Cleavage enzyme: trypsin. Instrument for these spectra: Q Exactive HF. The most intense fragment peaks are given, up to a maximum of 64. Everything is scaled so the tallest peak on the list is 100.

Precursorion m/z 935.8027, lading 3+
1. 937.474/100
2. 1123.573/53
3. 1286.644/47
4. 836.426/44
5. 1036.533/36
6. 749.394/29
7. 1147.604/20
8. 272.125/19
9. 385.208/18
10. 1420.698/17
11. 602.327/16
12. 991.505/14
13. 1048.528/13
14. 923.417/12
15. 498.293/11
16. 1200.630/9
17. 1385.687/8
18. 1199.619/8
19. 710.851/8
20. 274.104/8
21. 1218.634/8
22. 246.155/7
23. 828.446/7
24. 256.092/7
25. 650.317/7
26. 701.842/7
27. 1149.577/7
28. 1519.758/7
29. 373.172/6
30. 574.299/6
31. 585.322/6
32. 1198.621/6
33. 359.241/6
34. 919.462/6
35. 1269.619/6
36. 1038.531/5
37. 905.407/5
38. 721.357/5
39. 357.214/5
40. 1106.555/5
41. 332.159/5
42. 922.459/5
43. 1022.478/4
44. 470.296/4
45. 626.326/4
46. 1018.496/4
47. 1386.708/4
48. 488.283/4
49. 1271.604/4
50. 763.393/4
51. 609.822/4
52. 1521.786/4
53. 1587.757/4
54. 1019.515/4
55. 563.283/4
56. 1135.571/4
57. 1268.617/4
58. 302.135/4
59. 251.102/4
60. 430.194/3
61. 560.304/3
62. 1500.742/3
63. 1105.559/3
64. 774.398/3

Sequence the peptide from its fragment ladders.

The precursor at m/z 935.8027 with charge 3+ has a neutral mass of 2804.386 Da.

From the C-terminus, the y series, with water plus one proton (19.018) as its origin:
y2 246.155: +227.137 = a mass that would fit A + R, or L/I + N, or Q + V
y3 359.241: +113.086 = L/I
y4 488.283: +129.042 = E
y5 602.327: +114.044 = N
y6 749.394: +147.067 = F
y7 836.426: +87.032 = S
y8 937.474: +101.048 = T
y9 1036.533: +99.059 = V
y10 1123.573: +87.040 = S
y11 1286.644: +163.071 = Y
y13 1500.742: +214.098 = a mass that would fit D + V
y14 1587.757: +87.015 = S
From the final y ion to the full peptide (MH+): 1217.64 = an unassigned stretch

In the b series, reading runs from the N-terminus and begins at a proton (1.007):
b(n) 272.125: +271.118 = a mass that would fit D + R
b(n) 385.208: +113.083 = L/I
b(n) 498.293: +113.085 = L/I
b(n) 585.322: +87.029 = S
b(n) 828.446: +243.124 = a mass that would fit D + K, or R + S
b(n) 991.505: +163.059 = Y
b(n) 1048.528: +57.023 = G
b(n) 1147.604: +99.076 = V
b(n) 1218.634: +71.030 = A
b(n) 1420.698: +202.064 = a mass that would fit A + M, or C + V, or D + S
b(n) 1519.758: +99.060 = V

The complement of y 1500.742 lies 115.04 from b 1420.698: D

These singly charged ions give only part of the sequence: [gap 271.118]LLS[gap 243.124]YGVASDVYSVTSFNEL[gap 227.137]. L stands for leucine or isoleucine, which have the same mass.

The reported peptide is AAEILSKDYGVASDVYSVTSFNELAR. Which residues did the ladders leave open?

- AAE: calculated 271.117, observed 271.118
- KD: calculated 243.122, observed 243.124
- AR: calculated 227.138, observed 227.137
Total: 2804.387 Da calculated, 2804.386 Da from the precursor.

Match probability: 0.99
Fragment annotation:
937.474 → y(8)
1123.573 → y(10)
1286.644 → y(11)
836.426 → y(7)
1036.533 → y(9)
749.394 → y(6)
1147.604 → b(11)
272.125 → b(3)
385.208 → b(4)
1420.698 → b(14)
602.327 → y(5)
991.505 → b(9)
1048.528 → b(10)
498.293 → b(5)
1200.630 → b(12)-18
1385.687 → y(12)
710.851 → b(14)^2+
274.104 → ASD internal
1218.634 → b(12)
246.155 → y(2)
828.446 → b(8)
256.092 → ASD-18 internal
701.842 → b(14)-18^2+
1519.758 → b(15)
373.172 → VASD internal
574.299 → b(11)^2+
585.322 → b(6)
359.241 → y(3)
919.462 → y(8)-18
1269.619 → y(11)-17
357.214 → b(7)^2+
1106.555 → y(10)-17
470.296 → a(5)
488.283 → y(4)
1271.604 → b(24)-18^2+
609.822 → b(12)^2+
1587.757 → y(14)
1019.515 → y(9)-17
1268.617 → y(11)-18
302.135 → SDV internal
251.102 → YS internal
1500.742 → y(13)
1105.559 → y(10)-18